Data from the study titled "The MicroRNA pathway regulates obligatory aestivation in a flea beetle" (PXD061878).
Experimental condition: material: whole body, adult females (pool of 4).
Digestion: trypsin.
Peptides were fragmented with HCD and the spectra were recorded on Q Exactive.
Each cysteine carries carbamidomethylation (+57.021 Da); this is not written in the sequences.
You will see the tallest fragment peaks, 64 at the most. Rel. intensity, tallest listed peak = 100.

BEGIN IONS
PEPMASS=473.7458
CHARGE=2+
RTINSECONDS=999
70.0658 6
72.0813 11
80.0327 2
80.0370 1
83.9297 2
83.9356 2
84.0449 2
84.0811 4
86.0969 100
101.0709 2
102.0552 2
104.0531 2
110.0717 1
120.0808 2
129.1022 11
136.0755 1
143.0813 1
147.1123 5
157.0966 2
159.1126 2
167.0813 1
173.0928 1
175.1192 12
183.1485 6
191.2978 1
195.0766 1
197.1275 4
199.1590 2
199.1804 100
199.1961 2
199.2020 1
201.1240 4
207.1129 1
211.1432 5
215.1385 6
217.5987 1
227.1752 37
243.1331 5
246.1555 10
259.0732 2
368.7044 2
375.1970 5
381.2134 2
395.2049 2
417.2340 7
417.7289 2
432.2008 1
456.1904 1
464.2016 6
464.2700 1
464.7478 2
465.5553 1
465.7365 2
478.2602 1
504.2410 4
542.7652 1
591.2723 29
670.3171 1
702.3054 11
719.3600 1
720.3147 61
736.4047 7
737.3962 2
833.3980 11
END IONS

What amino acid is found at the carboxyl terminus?
Arginine, written R.

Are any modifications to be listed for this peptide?
Negative.

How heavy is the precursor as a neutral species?
It is 945.477 Da, since (m/z − 1.00728) × 2 gives that value.

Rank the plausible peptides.
LLESEEAR [0.99]

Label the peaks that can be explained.
immonium L/I = 86.0969, a2 = 199.1804, y6 = 720.3147, b2 = 227.1752, y5 = 591.2723, y1 = 175.1192, y7 = 833.3980, y6-18 = 702.3054, y2 = 246.1555, LE-28 internal = 215.1385, LE internal = 243.1331, y3 = 375.1970, y4 = 504.2410, immonium E = 102.0552, immonium E-18 = 84.0449

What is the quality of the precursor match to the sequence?
The expected m/z is 473.7456, making the error +0.3 ppm.

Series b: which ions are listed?
b2.

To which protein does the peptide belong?
Lamin (PSYICH_LOCUS3194, A0A9P0CK42), residues 379 to 386.

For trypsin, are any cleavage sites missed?
Zero.